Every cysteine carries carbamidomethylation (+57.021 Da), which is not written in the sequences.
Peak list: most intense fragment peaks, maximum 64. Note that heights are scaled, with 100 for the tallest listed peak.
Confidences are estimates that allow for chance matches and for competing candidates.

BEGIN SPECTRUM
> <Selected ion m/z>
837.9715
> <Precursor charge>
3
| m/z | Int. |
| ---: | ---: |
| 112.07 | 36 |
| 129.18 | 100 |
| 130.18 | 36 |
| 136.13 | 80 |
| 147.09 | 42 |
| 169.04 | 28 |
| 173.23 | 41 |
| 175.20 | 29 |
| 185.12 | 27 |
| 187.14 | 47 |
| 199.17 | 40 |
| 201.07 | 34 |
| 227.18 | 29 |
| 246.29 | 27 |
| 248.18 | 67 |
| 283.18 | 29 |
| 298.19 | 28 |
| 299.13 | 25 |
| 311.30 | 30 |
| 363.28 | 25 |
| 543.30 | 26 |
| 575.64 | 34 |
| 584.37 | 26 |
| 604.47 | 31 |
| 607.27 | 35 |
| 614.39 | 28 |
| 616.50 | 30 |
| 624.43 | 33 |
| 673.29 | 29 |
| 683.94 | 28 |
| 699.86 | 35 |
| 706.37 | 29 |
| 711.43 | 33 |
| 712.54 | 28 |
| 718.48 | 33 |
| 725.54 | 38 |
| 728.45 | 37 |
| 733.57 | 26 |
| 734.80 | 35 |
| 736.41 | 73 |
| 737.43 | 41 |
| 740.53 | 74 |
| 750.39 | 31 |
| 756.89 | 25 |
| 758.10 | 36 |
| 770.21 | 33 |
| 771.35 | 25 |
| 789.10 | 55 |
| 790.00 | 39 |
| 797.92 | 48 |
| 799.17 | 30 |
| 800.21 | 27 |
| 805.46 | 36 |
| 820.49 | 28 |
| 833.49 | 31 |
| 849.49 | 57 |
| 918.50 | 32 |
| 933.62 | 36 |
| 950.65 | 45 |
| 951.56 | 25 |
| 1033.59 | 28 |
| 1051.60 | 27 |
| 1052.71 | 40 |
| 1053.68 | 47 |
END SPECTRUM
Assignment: S(ph)DGVKES(ph)SES(ph)TNTTIEDEDTK, 10% or S(ph)DGVKESS(ph)ES(ph)TNTTIEDEDTK, 10% or S(ph)DGVKES(ph)S(ph)ESTNTTIEDEDTK, 10% or S(ph)DGVKESS(ph)EST(ph)NTTIEDEDTK, 10%
Localization is not certain.
What each peak is under the best match: 129.18 y1-18, 147.09 y1, 185.12 b2-98, 248.18 y2, 283.18 b2, 363.28 y3, 607.27 y5, 736.41 y6, 737.43 y6+i, 805.46 prec-98^3, 849.49 y7, 950.65 y8, 951.56 y8+i, 1033.59 y9-18, 1051.60 y9

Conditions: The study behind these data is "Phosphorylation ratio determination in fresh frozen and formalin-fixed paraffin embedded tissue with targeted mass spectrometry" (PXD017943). Derived from Homo sapiens. Source instrument: Orbitrap Fusion Lumos. MS2 resolution: low (0.5 m/z tolerance).